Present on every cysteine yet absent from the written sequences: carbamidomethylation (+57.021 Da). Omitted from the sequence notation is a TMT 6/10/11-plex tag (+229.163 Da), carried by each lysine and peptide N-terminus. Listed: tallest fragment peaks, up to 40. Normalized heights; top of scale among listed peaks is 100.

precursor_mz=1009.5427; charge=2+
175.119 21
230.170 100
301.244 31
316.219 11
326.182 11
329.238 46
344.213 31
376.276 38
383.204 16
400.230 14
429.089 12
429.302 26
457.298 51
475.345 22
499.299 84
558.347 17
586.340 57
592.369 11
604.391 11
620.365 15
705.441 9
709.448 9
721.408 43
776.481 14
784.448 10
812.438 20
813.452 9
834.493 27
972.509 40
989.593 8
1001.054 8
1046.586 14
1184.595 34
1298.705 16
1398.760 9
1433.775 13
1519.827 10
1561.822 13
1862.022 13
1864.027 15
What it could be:
#1 VQYTLPDGSTLDVGPAR, high
Calculated monoisotopic mass: 2017.0683 Da | Intensity explained: 59% | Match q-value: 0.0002 | Source protein: Beta-centractin (Actr1b, B2RYJ7) | Protein positions: 239-255 | Neutral mass: 2017.071 Da | Order taken from the database: P6-D7, G8-D12, G14-A16
Labelled peaks: y1 = 175.12 | intact tag = 230.17 | a1 = 301.24 | y3-NH3 = 326.18 | b1 = 329.24 | y4-NH3 = 383.20 | y4 = 400.23 | a2 = 429.30 | b2 = 457.30 | y5 = 499.30 | a3 = 592.37 | b3 = 620.37 | b4 = 721.41 | b5 = 834.49 | y10 = 972.51 | y12 = 1184.60

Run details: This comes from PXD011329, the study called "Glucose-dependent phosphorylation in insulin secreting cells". Organism(s): Rattus norvegicus. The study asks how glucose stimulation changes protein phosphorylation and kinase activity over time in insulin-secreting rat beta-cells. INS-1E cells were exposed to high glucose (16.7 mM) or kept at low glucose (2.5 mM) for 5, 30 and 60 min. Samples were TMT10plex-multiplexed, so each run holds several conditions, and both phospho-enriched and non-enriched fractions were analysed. Sample conditions: strain: INS-1E; material: cell lysate; medium: Krebs-Ringer bicarbonate HEPES buffer; multiplexed conditions: high glucose 16.7 mM and low glucose 2.5 mM at 5, 30 and 60 min. Peptides were generated by digestion with trypsin. For these measurements the instrument was LTQ Orbitrap Elite.